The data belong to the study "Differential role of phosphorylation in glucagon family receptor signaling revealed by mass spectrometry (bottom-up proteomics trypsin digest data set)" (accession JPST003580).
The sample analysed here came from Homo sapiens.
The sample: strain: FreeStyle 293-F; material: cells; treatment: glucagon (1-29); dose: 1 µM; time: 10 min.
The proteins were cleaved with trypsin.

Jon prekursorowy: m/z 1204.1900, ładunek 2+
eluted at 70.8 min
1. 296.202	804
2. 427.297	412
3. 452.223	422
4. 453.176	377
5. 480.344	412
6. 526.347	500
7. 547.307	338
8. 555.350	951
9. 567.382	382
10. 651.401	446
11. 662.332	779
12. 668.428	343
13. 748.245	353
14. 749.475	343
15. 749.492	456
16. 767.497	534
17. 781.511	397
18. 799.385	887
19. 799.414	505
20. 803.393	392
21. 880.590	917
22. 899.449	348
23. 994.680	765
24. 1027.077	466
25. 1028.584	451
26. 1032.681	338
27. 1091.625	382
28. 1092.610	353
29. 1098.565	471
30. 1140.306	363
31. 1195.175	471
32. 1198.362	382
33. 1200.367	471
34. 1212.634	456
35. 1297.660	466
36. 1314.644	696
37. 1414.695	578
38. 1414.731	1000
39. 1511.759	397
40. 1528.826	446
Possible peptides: {"LLQTVLVLLTTNTVVHDEALSK": "99%"}
Mods: none
Molecular formula: C108H187N27O34
Calculated mass: 2406.3734 Da
Error: -3.3 ppm
Explained intensity: 42%
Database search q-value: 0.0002
Protein's organism: Homo sapiens
Observed mass: 2406.365 Da
Peaks accounted for: y5 = 547.31 | b5 = 555.35 | b6-NH3 = 651.40 | y6 = 662.33 | b6 = 668.43 | b7-H2O = 749.49 | b7 = 767.50 | y7 = 799.39 | b8 = 880.59 | y19^2 = 1027.08 | y10 = 1098.57 | p-H2O^2 = 1195.18 | y11 = 1212.63 | y13 = 1414.73